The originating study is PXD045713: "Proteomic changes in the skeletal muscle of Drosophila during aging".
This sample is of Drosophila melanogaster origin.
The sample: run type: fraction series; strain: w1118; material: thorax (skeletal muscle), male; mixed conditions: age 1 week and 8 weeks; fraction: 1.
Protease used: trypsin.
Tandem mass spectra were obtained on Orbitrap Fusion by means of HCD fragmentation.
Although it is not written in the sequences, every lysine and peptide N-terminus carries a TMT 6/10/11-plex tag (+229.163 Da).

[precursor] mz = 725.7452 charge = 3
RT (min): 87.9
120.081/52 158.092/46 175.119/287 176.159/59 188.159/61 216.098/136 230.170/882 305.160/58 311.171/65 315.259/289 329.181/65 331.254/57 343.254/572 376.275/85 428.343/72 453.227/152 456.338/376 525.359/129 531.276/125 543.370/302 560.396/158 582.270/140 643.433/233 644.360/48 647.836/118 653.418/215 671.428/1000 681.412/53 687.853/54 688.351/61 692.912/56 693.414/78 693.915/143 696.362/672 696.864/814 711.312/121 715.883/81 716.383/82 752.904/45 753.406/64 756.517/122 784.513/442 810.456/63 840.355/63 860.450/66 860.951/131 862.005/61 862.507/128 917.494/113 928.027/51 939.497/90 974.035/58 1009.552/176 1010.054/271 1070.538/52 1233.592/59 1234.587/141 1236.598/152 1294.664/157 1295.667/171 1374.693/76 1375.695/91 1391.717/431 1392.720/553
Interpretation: LISQIPPKEEEMFR (0.99)
Mods: only the fixed ones
Calculated mass: 2174.2175 Da
Error: -1.7 ppm
Matched intensity: 81%
Cleavages seen: 11 of 13
Protein: Proline dehydrogenase 1, mitochondrial (slgA, Q04499)
Residues: 412-425
Observed mass: 2174.214 Da
Stretches of unproven order: P7-K8, M12-F13
Annotation:
mz,ion
671.43,b4
230.17,whole tag
696.86,y9++ iso1
696.36,y9++
343.25,b1
1392.72,y9 iso1
784.51,b5
1391.72,y9
456.34,b2
543.37,b3
315.26,a1
175.12,y1
643.43,a4
653.42,b4-H2O
1295.67,y8 iso1
1294.66,y8
453.23,y3
582.27,y4
216.10,SQ internal
860.95,y12++ iso1
525.36,b3-H2O
756.52,a5
711.31,y5
647.84,y8++
1375.70,y9-NH3 iso1
939.50,PPKEEE internal
1374.69,y9-NH3
428.34,a2
860.45,y12++
311.17,ISQ-H2O internal
329.18,ISQ internal
753.41,y10++ iso1
810.46,PPKEE internal
840.36,y6
862.01,b11++
688.35,y9-NH3++ iso1
305.16,y2-NH3
687.85,y9-NH3++
681.41,PPKE internal
120.08,imm(F)
158.09,y1-NH3
752.90,y10++